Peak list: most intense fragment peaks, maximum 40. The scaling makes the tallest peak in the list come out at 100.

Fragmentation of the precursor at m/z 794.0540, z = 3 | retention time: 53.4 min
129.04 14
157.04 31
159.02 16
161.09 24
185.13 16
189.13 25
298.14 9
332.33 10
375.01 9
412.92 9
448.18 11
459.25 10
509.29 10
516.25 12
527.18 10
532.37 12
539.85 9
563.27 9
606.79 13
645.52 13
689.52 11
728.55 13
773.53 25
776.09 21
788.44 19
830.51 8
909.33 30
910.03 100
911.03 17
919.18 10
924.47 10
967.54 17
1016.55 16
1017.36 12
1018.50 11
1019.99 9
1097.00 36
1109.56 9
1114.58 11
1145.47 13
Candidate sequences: {"TSGSDDPGLSSSTDSAQALASLGKK": 0.90}
Modifications: none
Elemental formula: C96H162N28O42
Mass error: +0.0 ppm
Explained intensity: 34%
From protein: EH domain-binding protein 1 (Ehbp1, Q69ZW3)
Taxon: Mus musculus
Residues whose order the peaks leave open: T1-S2, G3-D5, P7-L9, S10-A20, S21-L22, G23-K25
Fragment ions:
129.04 14 y1-H2O
157.04 31 unassigned
159.02 16 unassigned
161.09 24 a2
185.13 16 unassigned
189.13 25 b2
298.14 9 unassigned
332.33 10 y3
375.01 9 unassigned
412.92 9 unassigned
448.18 11 b5
459.25 10 unassigned
509.29 10 unassigned
516.25 12 unassigned
527.18 10 unassigned
532.37 12 y5
539.85 9 unassigned
563.27 9 b6
606.79 13 y19+++
645.52 13 y13++ or b14-H2O++
689.52 11 unassigned
728.55 13 unassigned
773.53 25 unassigned
776.09 21 y16++
788.44 19 unassigned
830.51 8 b9
909.33 30 y19++
910.03 100 unassigned
911.03 17 unassigned
919.18 10 unassigned
924.47 10 unassigned
967.54 17 unassigned
1016.55 16 unassigned
1017.36 12 unassigned
1018.50 11 unassigned
1019.99 9 unassigned
1097.00 36 y23++
1109.56 9 unassigned
1114.58 11 unassigned
1145.47 13 unassigned

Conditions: The analysed material came from Mus musculus. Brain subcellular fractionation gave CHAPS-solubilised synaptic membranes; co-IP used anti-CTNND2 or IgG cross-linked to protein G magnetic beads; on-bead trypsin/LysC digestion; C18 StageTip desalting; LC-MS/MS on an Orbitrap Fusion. The sample: strain: Swiss; material: brain synaptic membrane fraction; time: postnatal day 15. Proteins were cut into peptides with trypsin. Tandem mass spectra were obtained on Orbitrap Fusion by means of HCD fragmentation. Fragments were measured at unit resolution, so match them within 0.5 m/z.